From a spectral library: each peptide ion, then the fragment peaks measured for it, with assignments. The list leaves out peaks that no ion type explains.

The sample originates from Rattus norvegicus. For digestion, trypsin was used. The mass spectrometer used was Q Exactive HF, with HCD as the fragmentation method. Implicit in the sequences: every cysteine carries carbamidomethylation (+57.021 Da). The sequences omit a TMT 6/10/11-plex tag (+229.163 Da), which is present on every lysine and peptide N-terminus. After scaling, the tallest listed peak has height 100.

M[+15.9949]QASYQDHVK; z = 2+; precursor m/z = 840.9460
110.072 : 3 [immonium H]
230.170 : 13 [cleaved tag]
376.276 : 21 [y1]
441.266 : 3 [b2-CH4SO]
475.346 : 8 [y2]
599.334 : 3 [b4-CH4SO]
603.777 : 2 [b8²⁺]
612.404 : 27 [y3]
727.426 : 4 [y4]
808.945 : 100 [prec-CH4SO²⁺]
831.923 : 2 [prec-H2O²⁺]
832.441 : 5 [prec-NH3²⁺]
1005.481 : 14 [b7-CH4SO]
1018.542 : 3 [y6]
1069.480 : 5 [b7]
1105.582 : 2 [y7]
Confidence: 0.99

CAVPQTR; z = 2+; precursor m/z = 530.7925
101.071 : 11 [immonium Q]
112.087 : 18 [immonium R-NH3]
158.092 : 15 [y1-NH3]
175.119 : 100 [y1]
230.170 : 73 [cleaved tag]
259.140 : 17 [y2-NH3]
276.166 : 9 [y2]
362.206 : 11 [a1]
390.200 : 19 [b1]
433.245 : 8 [a2]
461.240 : 38 [b2]
484.251 : 30 [y4-NH3]
501.279 : 21 [y4]
560.307 : 99 [b3]
600.345 : 11 [y5]
671.389 : 26 [y6]
785.419 : 23 [b5]
886.455 : 16 [b6]
Confidence: 0.99

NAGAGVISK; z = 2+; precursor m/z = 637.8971
230.171 : 100 [cleaved tag]
344.215 : 12 [b1]
376.277 : 38 [y1]
415.250 : 10 [b2]
463.309 : 12 [y2]
472.275 : 5 [b3]
543.309 : 5 [b4]
600.326 : 5 [b5]
629.385 : 17 [prec-NH3²⁺]
699.401 : 9 [b6]
732.495 : 9 [y5]
812.483 : 6 [b7]
860.544 : 11 [y7]
931.574 : 8 [y8]
Confidence: 0.99

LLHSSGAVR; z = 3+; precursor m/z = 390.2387
110.072 : 100 [immonium H]
112.087 : 2 [immonium R-NH3]
158.093 : 2 [y1-NH3]
175.119 : 12 [y1]
230.171 : 22 [cleaved tag]
297.203 : 3 [b3²⁺]
343.255 : 10 [b1]
384.237 : 8 [b5²⁺]
402.247 : 4 [y4]
428.346 : 2 [a2]
456.339 : 19 [b2]
489.280 : 7 [y5]
576.310 : 10 [y6]
Confidence: 0.99

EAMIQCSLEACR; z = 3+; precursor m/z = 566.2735
101.072 : 31 [immonium Q]
102.055 : 10 [immonium E]
104.053 : 10 [immonium M]
133.043 : 19 [immonium C(cam)]
158.093 : 8 [y1-NH3]
175.119 : 39 [y1]
230.171 : 53 [cleaved tag]
318.124 : 6 [y2-NH3]
406.187 : 21 [y3]
430.250 : 30 [b2]
533.298 : 11 [a3]
535.229 : 31 [y4]
561.291 : 100 [b3]
648.315 : 21 [y5]
674.376 : 46 [b4]
735.346 : 30 [y6]
774.439 : 8 [a5]
802.438 : 15 [b5]
895.375 : 31 [y7]
1006.418 : 6 [y8-NH3]
Confidence: 0.99